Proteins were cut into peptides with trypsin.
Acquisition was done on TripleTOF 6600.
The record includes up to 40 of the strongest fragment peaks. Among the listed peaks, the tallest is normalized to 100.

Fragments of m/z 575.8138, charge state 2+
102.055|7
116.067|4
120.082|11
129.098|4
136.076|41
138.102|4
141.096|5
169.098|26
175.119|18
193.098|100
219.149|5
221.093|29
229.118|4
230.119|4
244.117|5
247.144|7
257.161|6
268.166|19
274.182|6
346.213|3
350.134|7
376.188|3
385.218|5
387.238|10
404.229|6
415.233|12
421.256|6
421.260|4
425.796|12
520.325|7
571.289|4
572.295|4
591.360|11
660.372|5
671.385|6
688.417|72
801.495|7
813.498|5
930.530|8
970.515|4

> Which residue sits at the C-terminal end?
R, that is, arginine.

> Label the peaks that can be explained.
mz,ion
175.119,y1 +R
421.256,y3 +FV
520.325,y4 +V
591.360,y5 +A
688.417,y6 +P
801.495,y7 +I
930.530,y8 +E
221.093,b2 +GY
350.134,b3 +E
257.161,y2-NH3
404.229,y3-NH3
671.385,y6-NH3
193.098,a2
169.098,internal-PA
219.149,internal-VF-CO
247.144,internal-VF
268.166,internal-PAV
346.213,internal-VFV
415.233,internal-PAVF
102.055,immonium E
120.082,immonium F
136.076,immonium Y

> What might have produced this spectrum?
#1 GYEIPAVFVR, probability 99%